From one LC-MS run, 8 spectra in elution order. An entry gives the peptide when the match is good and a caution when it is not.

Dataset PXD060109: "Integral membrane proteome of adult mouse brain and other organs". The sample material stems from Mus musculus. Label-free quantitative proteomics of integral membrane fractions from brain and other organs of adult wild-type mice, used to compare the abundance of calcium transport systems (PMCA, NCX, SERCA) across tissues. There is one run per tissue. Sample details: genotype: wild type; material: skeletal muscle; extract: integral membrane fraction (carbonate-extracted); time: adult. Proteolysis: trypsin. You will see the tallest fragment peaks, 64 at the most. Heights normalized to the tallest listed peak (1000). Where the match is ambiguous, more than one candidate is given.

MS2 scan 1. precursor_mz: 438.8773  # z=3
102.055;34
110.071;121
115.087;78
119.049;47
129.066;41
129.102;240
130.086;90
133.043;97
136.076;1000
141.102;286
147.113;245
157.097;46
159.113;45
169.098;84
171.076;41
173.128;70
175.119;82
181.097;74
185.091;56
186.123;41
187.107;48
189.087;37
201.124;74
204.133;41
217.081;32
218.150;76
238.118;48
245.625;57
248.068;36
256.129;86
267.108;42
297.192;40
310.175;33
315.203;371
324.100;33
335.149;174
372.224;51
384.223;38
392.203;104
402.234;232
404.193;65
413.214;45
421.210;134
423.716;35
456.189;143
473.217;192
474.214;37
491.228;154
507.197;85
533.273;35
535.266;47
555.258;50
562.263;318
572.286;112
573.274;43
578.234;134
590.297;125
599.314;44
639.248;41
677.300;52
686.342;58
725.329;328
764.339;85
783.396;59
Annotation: 129.10 (y1-H2O); 130.09 (y1-NH3); 133.04 (imm C(cam)); 136.08 (imm Y); 141.10 (int(PA-CO)); 147.11 (y1); 157.10 (int(SP-CO)); 159.11 (int(SV-CO)); 169.10 (int(PA)); 185.09 (int(SP)); 186.12 (b1); 187.11 (int(SV)); 201.12 (y2-NH3); 218.15 (y2); 248.07 (int(C[+57.0215]S)); 256.13 (b2-NH3); 297.19 (y3-H2O); 315.20 (y3); 324.10 (int(YC[+57.0215])); 384.22 (y4-H2O); 402.23 (y4); 404.19 (b3); 473.22 (b4-H2O); 491.23 (b4); 562.26 (y5); 572.29 (b5-H2O); 573.27 (b5-NH3); 590.30 (b5); 725.33 (y6)
Candidates:
  [+57.0215]-KSMSVYC[+57.0215]SPAK - 0.60
  K[+57.0215]SMSVYC[+57.0215]SPAK - 0.30
From protein: Sarcoplasmic/endoplasmic reticulum calcium ATPase 1 (Atp2a1, Q8R429)

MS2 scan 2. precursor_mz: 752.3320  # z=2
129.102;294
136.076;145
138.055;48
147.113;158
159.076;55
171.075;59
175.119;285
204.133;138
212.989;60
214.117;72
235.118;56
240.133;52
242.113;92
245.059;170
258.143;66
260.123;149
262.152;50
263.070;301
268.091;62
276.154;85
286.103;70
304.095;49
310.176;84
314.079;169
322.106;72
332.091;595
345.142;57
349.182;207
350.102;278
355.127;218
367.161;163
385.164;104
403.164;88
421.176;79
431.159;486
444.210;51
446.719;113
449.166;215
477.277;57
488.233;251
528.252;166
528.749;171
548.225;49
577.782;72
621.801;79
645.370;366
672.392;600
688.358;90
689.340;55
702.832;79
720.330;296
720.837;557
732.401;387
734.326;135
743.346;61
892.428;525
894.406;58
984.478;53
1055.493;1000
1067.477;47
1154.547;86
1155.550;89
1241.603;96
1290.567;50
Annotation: 136.08 (imm Y); 175.12 (y1); 245.06 (b2-H2O); 262.15 (y2); 263.07 (b2); 286.10 (b3-CH4SO); 322.11 (a3); 332.09 (b3-H2O); 349.18 (y3); 350.10 (b3); 421.18 (a4); 431.16 (b4-H2O); 446.72 (y8²⁺); 449.17 (b4); 477.28 (y4); 528.25 (y9²⁺); 528.75 (y9²⁺ isotope); 577.78 (y10²⁺); 645.37 (y6); 720.33 (precursor-CH4SO²⁺); 732.40 (y7); 892.43 (y8); 1055.49 (y9); 1154.55 (y10); 1155.55 (y10 isotope); 1241.60 (y11)
Candidates:
  [+27.9949]-SM[+15.9949]SVYC[+57.0215]SPAKSSR - 0.85
  anything else - 0.15
Formula: C60H98N18O23S2 | Calculated monoisotopic mass: 1502.6494 Da | Precursor mass error: +0.1 ppm | Cleavages seen: 10 of 12 | From protein: Sarcoplasmic/endoplasmic reticulum calcium ATPase 1 (Atp2a1, Q8R429)

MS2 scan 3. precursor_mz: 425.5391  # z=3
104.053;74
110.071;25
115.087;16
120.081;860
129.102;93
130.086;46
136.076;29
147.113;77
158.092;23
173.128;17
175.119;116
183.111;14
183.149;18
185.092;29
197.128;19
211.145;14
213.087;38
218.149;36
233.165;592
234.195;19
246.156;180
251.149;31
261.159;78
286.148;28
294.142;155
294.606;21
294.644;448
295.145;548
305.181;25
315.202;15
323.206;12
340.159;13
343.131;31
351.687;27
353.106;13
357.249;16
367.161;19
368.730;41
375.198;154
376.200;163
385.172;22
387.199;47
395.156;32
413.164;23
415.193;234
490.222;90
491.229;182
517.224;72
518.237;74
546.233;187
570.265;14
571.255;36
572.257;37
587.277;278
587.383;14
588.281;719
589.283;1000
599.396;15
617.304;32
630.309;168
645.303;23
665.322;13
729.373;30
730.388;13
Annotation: 104.05 (imm M); 129.10 (y1-H2O); 130.09 (y1-NH3); 147.11 (y1); 218.15 (y2); 286.15 (b2); 305.18 (y3); 385.17 (y4-NH3); 387.20 (a3); 415.19 (b3); 517.22 (y5); 518.24 (a4); 546.23 (b4); 617.30 (a5); 630.31 (y6); 645.30 (b5); 729.37 (y7)
Candidates:
  REEMVLDD[-18.0106]SAK - 0.30
  REEMVLD[-18.0106]DSAK - 0.05
  anything else - 0.65

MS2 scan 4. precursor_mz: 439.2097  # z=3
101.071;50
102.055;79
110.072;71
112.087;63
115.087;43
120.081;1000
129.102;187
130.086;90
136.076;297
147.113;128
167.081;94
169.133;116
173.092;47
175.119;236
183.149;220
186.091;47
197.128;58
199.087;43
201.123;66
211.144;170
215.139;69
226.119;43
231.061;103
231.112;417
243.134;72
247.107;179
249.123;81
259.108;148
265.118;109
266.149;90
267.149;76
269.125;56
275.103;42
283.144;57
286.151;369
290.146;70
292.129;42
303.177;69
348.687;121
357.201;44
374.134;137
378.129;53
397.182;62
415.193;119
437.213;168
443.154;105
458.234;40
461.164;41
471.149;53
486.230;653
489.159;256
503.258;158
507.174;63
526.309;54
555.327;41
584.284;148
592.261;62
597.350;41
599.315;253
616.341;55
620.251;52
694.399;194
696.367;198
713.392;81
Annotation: no assignments
Candidates: no confident match

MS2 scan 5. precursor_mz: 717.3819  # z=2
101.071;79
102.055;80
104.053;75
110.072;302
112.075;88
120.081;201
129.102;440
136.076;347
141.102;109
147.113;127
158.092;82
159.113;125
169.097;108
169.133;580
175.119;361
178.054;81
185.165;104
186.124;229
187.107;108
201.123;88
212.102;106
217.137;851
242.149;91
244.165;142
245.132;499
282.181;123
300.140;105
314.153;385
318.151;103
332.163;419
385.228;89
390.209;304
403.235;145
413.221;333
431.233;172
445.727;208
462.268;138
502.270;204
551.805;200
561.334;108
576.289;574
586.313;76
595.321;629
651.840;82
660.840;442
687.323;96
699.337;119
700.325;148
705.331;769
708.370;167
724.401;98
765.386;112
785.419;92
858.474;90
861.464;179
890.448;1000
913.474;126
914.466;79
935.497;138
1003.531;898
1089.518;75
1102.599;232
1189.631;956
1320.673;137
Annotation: 102.06 (imm E); 104.05 (imm M); 158.09 (y1-NH3); 159.11 (int(SV-CO)); 169.10 (int(SV-H2O)); 175.12 (y1); 187.11 (int(SV)); 217.14 (a2); 245.13 (b2); 314.15 (b3-H2O); 332.16 (b3); 390.21 (y4); 403.24 (a4); 413.22 (b4-H2O); 431.23 (b4); 445.73 (y7²⁺); 502.27 (y8²⁺); 551.81 (y9²⁺); 576.29 (y5); 586.31 (y10-H2O²⁺); 595.32 (y10²⁺); 651.84 (y11-H2O²⁺); 660.84 (y11²⁺); 687.32 (y6-H2O); 705.33 (y6); 708.37 (precursor-H2O²⁺); 858.47 (b7); 890.45 (y7); 1003.53 (y8); 1102.60 (y9); 1189.63 (y10); 1320.67 (y11)
Candidates:
  IMSVIK[+57.0215]EWGTGR - 0.90
Formula: C63H104N18O18S | Calculated monoisotopic mass: 1432.7497 Da | Precursor mass error: -0.3 ppm | Cleavages seen: 9 of 11 | From protein: Sarcoplasmic/endoplasmic reticulum calcium ATPase 1 (Atp2a1, Q8R429)

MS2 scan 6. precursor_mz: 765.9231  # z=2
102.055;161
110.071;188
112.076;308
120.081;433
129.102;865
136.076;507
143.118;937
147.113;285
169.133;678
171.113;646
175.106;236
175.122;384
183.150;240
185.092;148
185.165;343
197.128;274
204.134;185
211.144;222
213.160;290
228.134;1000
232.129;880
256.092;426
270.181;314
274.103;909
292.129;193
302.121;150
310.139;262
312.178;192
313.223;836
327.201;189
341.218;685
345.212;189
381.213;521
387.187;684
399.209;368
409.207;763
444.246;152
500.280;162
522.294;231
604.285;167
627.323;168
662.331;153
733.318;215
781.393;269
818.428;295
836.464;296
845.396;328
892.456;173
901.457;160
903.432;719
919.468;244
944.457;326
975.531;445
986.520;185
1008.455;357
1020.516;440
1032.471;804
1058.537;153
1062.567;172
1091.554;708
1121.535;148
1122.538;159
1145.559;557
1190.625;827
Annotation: 102.06 (imm E); 129.10 (y1-H2O); 143.12 (a2); 147.11 (y1); 171.11 (b2); 204.13 (y2); 228.13 (b3); 270.18 (int(VGI)); 313.22 (a4); 341.22 (b4); 662.33 (y6); 818.43 (y8); 901.46 (y9-H2O); 919.47 (y9); 1020.52 (y10); 1091.55 (y11); 1190.63 (y12)
Candidates:
  AVGIVATTGVS[+27.9949]TEIGK - 0.20
  AVGIVATTGVST[+27.9949]EIGK - 0.10
  anything else - 0.70

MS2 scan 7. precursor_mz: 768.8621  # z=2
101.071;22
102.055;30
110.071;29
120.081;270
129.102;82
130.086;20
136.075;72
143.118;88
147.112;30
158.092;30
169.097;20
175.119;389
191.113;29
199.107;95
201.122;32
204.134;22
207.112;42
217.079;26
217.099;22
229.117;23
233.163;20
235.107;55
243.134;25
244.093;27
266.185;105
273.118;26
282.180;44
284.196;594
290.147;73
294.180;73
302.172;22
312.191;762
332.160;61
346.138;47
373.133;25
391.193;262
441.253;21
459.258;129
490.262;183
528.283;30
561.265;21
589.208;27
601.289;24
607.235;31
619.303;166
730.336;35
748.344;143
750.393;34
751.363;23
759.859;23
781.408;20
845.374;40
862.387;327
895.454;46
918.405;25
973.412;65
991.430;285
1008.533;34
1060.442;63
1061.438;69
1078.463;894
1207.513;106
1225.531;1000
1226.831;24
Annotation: 102.06 (imm E); 120.08 (imm F); 158.09 (y1-NH3); 175.12 (y1); 199.11 (b2); 201.12 (int(VT)); 207.11 (int(FS-CO)); 217.10 (int(FS-H2O)); 229.12 (int(EV)); 235.11 (int(FS)); 244.09 (int(EN)); 273.12 (y2-NH3); 284.20 (a3); 290.15 (y2); 294.18 (b3-H2O); 312.19 (b3); 373.13 (int(ENE)); 391.19 (y3); 441.25 (b4-H2O); 459.26 (b4); 490.26 (y4); 528.28 (b5-H2O); 601.29 (y5-H2O); 619.30 (y5); 730.34 (y6-H2O); 748.34 (y6); 759.86 (precursor-H2O²⁺); 862.39 (y7); 973.41 (y8-H2O); 991.43 (y8); 1061.44 (y9-NH3); 1078.46 (y9); 1207.51 (y10-H2O); 1225.53 (y10)
Candidates:
  [+27.9949]-IGIFSENEEVTDR - 0.85
  anything else - 0.15
Formula: C65H101N17O26 | Calculated monoisotopic mass: 1535.7104 Da | Precursor mass error: -0.5 ppm | Cleavages seen: 11 of 12 | From protein: Sarcoplasmic/endoplasmic reticulum calcium ATPase 1 (Atp2a1, Q8R429)

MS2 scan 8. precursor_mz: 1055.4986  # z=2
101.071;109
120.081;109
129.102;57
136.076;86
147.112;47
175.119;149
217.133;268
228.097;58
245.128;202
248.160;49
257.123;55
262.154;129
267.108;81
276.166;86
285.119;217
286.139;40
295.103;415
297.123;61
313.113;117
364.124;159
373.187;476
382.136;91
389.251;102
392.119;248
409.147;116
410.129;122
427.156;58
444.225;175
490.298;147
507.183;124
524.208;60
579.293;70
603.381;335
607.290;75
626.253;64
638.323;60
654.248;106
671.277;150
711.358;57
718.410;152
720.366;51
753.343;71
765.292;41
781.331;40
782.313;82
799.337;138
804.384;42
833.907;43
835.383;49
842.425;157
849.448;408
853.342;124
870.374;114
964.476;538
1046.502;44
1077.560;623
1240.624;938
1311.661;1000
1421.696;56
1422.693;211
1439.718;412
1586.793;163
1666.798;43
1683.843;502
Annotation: 101.07 (imm Q); 120.08 (imm F); 136.08 (imm Y); 175.12 (y1); 217.13 (int(PF-CO)); 245.13 (int(PF)); 276.17 (y2); 285.12 (a4); 295.10 (b4-H2O); 313.11 (b4); 373.19 (int(PFQ)); 389.25 (y3); 409.15 (b5-H2O); 410.13 (b5-NH3); 427.16 (b5); 444.23 (int(PFQA)); 490.30 (y4); 507.18 (b6-NH3); 524.21 (b6); 603.38 (y5); 607.29 (int(PFQAY)); 654.25 (b7-NH3); 671.28 (b7); 711.36 (y12-H2O²⁺); 718.41 (y6); 720.37 (y12²⁺); 781.33 (b8-H2O); 782.31 (b8-NH3); 799.34 (b8); 833.91 (y14-NH3²⁺); 842.43 (y14²⁺); 849.45 (y7); 853.34 (b9-NH3); 870.37 (b9); 964.48 (y8); 1046.50 (precursor-H2O²⁺); 1077.56 (y9); 1240.62 (y10); 1311.66 (y11); 1422.69 (y12-NH3); 1439.72 (y12); 1586.79 (y13); 1683.84 (y14)
Candidates:
  GD[-18.0106]GTNPFQAYLDMDLTLTR - 0.65
  GDGT[-18.0106]NPFQAYLDMDLTLTR - 0.25
From protein: Reticulon-2 (Rtn2, O70622)